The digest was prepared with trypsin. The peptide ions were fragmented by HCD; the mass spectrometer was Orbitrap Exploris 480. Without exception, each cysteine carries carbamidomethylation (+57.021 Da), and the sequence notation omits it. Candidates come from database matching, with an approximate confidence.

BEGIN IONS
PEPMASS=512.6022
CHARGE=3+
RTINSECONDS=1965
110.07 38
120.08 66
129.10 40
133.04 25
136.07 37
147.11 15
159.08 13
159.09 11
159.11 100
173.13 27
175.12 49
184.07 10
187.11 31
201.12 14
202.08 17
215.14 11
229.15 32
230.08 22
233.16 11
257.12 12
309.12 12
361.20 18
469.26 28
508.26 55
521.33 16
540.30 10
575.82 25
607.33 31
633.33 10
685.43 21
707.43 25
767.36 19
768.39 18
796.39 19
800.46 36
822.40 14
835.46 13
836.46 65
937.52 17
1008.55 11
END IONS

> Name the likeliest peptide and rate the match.
NDGVAAAHDAVNLLR
Certainty: confident

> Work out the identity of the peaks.
175.12: y1 | 110.07: imm(H) | 800.46: y7 | 469.26: y8++ | 575.82: y11++ | 230.08: b2 | 685.43: y6 | 937.52: y8 | 202.08: a2 | 1008.55: y9 | 540.30: y10++

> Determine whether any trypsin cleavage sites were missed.
Missed cleavages: none.